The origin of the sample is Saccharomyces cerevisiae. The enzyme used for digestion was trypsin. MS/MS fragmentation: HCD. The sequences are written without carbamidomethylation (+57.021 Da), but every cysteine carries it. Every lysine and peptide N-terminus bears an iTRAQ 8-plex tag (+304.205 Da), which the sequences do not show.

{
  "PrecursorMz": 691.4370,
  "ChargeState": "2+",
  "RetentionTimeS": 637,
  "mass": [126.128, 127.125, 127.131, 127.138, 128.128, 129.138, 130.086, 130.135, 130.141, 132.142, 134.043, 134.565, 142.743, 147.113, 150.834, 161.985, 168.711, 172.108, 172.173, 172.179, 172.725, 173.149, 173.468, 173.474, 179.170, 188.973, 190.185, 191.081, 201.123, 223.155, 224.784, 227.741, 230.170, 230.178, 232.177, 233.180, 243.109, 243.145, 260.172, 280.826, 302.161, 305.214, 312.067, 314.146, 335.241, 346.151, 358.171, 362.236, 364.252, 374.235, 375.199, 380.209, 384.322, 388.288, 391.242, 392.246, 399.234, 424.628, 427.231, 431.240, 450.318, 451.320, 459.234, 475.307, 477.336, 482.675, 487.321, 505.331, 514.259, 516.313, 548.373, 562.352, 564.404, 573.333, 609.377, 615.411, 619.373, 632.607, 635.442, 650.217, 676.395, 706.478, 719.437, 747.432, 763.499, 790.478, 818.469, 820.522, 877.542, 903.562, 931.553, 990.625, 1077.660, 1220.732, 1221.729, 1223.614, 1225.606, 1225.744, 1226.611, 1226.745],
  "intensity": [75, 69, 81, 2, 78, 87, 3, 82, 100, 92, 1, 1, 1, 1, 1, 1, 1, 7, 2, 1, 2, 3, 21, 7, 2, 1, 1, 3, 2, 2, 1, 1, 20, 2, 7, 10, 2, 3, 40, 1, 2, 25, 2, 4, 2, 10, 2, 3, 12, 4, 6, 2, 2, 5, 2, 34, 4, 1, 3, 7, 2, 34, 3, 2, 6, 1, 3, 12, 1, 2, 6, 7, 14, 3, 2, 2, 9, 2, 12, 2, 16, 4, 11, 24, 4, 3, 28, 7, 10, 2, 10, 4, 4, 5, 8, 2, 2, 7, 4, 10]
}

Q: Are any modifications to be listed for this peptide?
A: Nope.

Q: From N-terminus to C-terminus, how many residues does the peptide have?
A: Residues: 9.

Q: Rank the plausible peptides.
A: SLGGGAALK [99%]

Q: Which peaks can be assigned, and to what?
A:
- GGGA internal, 243.109
- cleaved tag, 305.214
- a1, 364.252
- b1, 392.246
- y1, 451.320
- a2, 477.336
- b2-H2O, 487.321
- b2, 505.331
- b3, 562.352
- y2, 564.404
- b4, 619.373
- y3, 635.442
- b5, 676.395
- y4, 706.478
- a6, 719.437
- b6, 747.432
- y5, 763.499
- a7, 790.478
- b7, 818.469
- y6, 820.522
- y7, 877.542
- a8, 903.562
- b8, 931.553
- y8, 990.625

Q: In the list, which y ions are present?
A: y1, y2, y3, y4, y5, y6, y7 and y8.